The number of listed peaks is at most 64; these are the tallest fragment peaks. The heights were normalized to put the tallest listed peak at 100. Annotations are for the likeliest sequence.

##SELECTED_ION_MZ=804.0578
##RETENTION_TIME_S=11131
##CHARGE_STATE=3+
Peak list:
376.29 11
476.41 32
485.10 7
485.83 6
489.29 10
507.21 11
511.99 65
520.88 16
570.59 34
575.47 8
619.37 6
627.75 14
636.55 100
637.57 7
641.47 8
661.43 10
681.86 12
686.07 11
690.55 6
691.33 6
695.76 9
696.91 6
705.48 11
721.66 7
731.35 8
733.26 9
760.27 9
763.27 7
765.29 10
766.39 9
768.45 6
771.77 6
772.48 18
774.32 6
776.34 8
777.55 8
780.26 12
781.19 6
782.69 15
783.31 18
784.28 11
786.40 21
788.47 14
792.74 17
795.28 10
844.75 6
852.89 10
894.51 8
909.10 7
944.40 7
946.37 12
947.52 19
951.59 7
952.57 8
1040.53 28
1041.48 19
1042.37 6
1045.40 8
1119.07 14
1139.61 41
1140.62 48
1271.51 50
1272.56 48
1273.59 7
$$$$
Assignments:
636.55  y_10++
1271.51  y_10
1272.56  y_10 isotope
1139.61  b_8
570.59  b_8++
476.41  b_2
1040.53  b_7
783.31  y_6
946.37  y_7
705.48  b_4
507.21  y_4
784.28  y_6 isotope
686.07  y_11++
489.29  y_4-H2O
765.29  y_6-H2O
733.26  b_11++
1045.40  b_16++
952.57  b_14++ or b_6-NH3
951.59  b_6-H2O
721.66  y_12++
771.77  y_13++
Sequence: (tmt)-VFNDYTAVPDLYFENAM(ox)R 0.99
PTMs: a TMT 6/10/11-plex tag on the N-terminus and oxidation on M17
Theoretical neutral mass: 2409.1514 Da
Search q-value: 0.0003
Source protein: Endothelin-converting enzyme 1 (ECE1, P42892)
Residues: 519-536
Precursor neutral mass: 2409.152 Da
Order not shown by the fragments: V1-F2, N3-D4, P9-L11, F13-E14, N15-A16, M17-R18

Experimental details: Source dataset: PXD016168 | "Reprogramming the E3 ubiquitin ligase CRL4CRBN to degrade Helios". Sample: Homo sapiens. Sample conditions: run type: fraction series; strain: Jurkat; material: cells; health: T-cell acute lymphoblastic leukemia cell line; time: 4 hours; tmt channels: vehicle (DMSO) x3, ALV1 1 µM, ALV2 1 µM; fraction: 3. Proteolysis: trypsin. Precursors were fragmented using CID; instrument: Orbitrap Fusion Lumos. The fragment scans are low resolution (about ±0.5 m/z).